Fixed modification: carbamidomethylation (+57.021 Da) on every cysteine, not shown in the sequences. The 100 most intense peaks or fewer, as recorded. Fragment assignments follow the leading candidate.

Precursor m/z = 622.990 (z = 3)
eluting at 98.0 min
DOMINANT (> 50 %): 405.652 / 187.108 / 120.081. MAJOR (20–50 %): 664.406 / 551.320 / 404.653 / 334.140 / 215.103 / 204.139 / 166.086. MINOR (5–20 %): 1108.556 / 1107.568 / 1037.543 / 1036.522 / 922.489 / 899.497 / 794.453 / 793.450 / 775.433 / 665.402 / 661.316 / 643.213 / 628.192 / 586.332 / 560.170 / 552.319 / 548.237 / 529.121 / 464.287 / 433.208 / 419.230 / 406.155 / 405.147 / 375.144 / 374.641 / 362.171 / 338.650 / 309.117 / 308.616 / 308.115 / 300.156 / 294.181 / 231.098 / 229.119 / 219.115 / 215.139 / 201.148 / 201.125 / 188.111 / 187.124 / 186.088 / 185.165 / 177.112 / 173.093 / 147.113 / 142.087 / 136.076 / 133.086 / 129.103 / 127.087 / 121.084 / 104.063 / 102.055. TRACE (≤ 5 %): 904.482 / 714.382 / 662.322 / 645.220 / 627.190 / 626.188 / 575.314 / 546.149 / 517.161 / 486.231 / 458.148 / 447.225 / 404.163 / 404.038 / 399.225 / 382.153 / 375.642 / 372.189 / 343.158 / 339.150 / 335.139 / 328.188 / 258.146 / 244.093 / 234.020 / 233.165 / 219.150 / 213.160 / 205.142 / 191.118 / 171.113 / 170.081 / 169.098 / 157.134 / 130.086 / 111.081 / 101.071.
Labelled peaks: 147.11 y1 +K, 294.18 y2 +F, 204.14 y3²⁺ +L, 464.29 y4 +G, 551.32 y5 +S, 664.41 y6 +L, 793.45 y7 +E, 922.49 y8 +E, 1036.52 y9 +N, 1107.57 y10 +A, 215.10 b2 +DV, 362.17 b3 +F, 433.21 b4 +A, 548.24 b5 +D, 661.32 b6 +I, 129.10 y1-H2O, 130.09 y1-NH3, 775.43 y7-H2O, 904.48 y8-H2O, 187.11 a2, 258.15 int. LSG, 300.16 int. ADI, 328.19 int. DIV, 334.14 int. FAD, 399.23 int. ADIV, 447.23 int. FADI, 102.06 immonium E, 120.08 immonium F, 121.08 immonium F isotope, 188.11 a2 isotope, 552.32 y5 isotope, 662.32 b6 isotope, 794.45 y7 isotope
Top candidate: DVFADIVANEELSGLFK (0.99)
Mods: none; Elemental formula: C85H131N19O28; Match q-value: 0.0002; Neutral mass: 1865.948 Da

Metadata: The sample is from Marchantia polymorpha. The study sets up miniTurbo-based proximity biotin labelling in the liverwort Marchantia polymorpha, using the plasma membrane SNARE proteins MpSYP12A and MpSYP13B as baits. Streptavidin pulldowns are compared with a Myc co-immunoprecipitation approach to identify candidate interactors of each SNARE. Digestion protease: trypsin. Fragmentation by HCD; spectra measured on Q Exactive.